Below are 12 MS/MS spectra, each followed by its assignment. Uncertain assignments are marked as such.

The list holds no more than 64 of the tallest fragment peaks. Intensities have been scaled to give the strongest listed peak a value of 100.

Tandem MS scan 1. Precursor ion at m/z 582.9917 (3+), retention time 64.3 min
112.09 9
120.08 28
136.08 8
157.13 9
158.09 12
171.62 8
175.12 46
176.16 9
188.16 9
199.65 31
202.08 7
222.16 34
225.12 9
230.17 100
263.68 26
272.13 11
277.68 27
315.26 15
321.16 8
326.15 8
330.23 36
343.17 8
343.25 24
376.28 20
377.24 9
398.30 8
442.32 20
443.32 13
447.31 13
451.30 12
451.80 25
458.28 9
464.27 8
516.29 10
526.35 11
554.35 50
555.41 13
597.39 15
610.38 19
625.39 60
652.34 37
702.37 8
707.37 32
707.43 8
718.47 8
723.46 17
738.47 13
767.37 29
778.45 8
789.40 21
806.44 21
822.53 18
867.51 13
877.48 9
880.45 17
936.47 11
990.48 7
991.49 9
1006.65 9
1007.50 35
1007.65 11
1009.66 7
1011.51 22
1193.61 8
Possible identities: {"[TMT6plex]-NLPALRAM[Oxidation]EM[Oxidation]ALR": "35%"}
Matched peaks:
mz,ion
112.09,imm(R-NH3)
158.09,y1-NH3
175.12,y1
230.17,whole tag
526.35,a3
554.35,b3
597.39,a4
625.39,b4
738.47,b5
991.49,y8-H2O
1193.61,y10

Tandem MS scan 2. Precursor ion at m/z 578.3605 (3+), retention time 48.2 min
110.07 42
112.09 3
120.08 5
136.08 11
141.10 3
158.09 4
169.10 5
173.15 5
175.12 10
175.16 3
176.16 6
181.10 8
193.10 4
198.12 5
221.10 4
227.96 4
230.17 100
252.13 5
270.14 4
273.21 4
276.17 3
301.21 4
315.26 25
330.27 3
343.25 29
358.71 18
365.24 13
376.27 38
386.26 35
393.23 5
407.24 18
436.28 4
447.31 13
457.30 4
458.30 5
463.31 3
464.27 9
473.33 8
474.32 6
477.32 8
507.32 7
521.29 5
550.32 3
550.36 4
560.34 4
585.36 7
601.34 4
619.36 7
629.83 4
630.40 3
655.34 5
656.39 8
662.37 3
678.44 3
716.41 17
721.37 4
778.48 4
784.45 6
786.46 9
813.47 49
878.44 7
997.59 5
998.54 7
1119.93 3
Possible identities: {"[TMT6plex]-IK[TMT6plex]YGPPPPHIR": "45%"}
Matched peaks:
mz,ion
110.07,imm(H)
112.09,imm(R-NH3)
136.08,imm(Y)
158.09,y1-NH3
175.12,y1
230.17,whole tag
252.13,int GPP
315.26,a1
343.25,b1
358.71,y6++
407.24,y7++
464.27,y10+++
619.36,y5
716.41,y6
813.47,y7

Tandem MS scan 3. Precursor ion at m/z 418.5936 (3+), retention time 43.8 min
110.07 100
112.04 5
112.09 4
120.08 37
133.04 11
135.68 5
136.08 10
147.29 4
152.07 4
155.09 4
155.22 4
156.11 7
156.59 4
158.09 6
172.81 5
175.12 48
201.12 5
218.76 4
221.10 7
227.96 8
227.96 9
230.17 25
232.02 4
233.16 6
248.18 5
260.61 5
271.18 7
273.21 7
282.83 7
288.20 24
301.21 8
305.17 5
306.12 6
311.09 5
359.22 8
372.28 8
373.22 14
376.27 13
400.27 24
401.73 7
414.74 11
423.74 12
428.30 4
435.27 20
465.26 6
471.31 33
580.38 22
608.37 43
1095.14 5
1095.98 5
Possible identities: not identified

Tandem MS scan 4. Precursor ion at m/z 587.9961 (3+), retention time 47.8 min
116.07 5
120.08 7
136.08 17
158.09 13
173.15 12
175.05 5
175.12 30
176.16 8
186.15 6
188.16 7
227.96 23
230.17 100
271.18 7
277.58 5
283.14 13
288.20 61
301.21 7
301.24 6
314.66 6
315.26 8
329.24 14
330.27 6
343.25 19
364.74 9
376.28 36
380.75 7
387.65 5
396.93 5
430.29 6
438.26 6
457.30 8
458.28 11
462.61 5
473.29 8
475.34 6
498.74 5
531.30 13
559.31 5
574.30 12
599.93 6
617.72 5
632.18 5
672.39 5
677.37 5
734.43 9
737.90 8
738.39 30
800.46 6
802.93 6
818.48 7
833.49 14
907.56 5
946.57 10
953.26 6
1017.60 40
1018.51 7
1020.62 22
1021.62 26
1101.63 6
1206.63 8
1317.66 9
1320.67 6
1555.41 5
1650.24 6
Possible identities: {"[TMT6plex]-VEVNTDDK[TMT6plex]DLR": "85%"}
Residues whose order the peaks leave open: V3-D6, K8-D9
Matched peaks:
mz,ion
158.09,y1-NH3
175.12,y1
230.17,whole tag
271.18,y2-NH3
288.20,y2
301.24,a1
329.24,b1
380.75,y4++
430.29,a2
438.26,y5++
458.28,b2
737.90,b9++

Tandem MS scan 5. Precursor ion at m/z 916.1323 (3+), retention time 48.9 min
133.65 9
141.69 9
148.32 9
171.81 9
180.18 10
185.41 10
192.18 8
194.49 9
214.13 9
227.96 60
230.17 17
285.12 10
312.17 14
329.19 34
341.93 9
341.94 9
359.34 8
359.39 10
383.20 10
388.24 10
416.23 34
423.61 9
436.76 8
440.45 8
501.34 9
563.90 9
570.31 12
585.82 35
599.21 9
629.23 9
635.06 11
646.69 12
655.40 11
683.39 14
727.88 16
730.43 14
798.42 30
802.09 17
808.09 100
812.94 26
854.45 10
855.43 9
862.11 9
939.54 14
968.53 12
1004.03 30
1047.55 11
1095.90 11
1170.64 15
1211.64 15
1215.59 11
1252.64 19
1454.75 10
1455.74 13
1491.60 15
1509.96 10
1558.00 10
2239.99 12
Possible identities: no reliable match

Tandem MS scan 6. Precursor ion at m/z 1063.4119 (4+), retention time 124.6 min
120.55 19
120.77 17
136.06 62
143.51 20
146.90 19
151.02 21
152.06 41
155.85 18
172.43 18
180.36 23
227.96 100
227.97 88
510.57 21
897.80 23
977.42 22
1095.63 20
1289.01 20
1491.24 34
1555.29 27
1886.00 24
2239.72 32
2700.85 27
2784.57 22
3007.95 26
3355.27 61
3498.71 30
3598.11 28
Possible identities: unidentified

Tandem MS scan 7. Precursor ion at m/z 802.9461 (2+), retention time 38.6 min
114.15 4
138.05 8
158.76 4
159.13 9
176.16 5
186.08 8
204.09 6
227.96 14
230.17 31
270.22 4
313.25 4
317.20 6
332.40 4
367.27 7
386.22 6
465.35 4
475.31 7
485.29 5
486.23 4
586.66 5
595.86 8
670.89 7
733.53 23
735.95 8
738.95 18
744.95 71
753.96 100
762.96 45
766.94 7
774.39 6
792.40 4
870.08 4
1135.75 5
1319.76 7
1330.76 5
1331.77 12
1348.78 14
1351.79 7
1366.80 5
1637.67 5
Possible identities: no confident match

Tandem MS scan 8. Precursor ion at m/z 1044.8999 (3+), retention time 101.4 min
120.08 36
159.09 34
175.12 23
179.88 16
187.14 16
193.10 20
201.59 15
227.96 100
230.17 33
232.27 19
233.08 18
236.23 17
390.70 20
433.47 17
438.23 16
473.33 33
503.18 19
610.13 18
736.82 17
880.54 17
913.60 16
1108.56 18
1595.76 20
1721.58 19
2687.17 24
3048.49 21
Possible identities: unidentified

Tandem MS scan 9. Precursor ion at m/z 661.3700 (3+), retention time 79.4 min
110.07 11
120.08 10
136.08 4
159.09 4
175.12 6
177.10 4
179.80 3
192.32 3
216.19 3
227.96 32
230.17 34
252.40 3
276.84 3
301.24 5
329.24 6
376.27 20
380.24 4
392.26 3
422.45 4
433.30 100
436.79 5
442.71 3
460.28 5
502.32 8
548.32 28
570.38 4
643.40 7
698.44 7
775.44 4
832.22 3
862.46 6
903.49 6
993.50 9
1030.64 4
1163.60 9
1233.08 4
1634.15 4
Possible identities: not identified

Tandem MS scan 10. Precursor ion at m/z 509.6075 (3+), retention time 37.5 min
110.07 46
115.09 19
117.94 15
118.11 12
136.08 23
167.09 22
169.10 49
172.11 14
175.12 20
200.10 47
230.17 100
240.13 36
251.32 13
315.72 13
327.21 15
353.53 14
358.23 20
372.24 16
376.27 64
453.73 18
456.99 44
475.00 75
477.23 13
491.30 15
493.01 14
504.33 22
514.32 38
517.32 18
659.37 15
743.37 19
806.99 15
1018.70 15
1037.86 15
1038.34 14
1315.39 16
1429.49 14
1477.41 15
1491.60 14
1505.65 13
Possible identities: none found

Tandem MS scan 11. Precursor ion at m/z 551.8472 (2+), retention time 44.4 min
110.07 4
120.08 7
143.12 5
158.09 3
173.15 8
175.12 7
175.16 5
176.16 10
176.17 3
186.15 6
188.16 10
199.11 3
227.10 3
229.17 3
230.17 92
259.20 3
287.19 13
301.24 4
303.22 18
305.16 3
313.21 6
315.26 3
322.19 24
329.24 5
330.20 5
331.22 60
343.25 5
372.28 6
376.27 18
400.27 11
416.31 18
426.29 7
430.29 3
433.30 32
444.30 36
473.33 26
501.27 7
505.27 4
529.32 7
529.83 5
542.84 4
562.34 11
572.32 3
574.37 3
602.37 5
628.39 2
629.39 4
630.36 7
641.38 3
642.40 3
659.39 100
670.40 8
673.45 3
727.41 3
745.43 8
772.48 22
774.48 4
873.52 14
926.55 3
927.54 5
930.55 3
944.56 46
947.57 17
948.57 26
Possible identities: not identified

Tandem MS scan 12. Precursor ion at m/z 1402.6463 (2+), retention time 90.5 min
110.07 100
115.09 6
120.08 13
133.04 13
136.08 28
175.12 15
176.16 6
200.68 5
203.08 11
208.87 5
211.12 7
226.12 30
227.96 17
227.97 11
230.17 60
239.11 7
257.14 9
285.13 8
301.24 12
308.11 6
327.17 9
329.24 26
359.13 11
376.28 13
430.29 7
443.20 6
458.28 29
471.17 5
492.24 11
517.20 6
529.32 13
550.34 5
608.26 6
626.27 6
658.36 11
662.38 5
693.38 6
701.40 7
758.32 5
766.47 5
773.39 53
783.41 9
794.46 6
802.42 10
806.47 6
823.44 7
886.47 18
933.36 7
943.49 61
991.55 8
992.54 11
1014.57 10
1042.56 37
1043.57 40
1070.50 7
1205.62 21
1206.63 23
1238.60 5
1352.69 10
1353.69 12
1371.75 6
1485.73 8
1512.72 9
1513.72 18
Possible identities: unidentified

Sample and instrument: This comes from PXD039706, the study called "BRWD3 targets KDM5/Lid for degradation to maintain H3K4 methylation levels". Sample from Drosophila melanogaster. Sample conditions: material: embryos; time: 18-24 h after egg laying; extract: anti-HA immunoprecipitation; mixed conditions: BRWD3-HA IP and Oregon-R control IP, 3 replicates each. The proteins were cleaved with trypsin. Instrument: Orbitrap Fusion (fragmentation by HCD).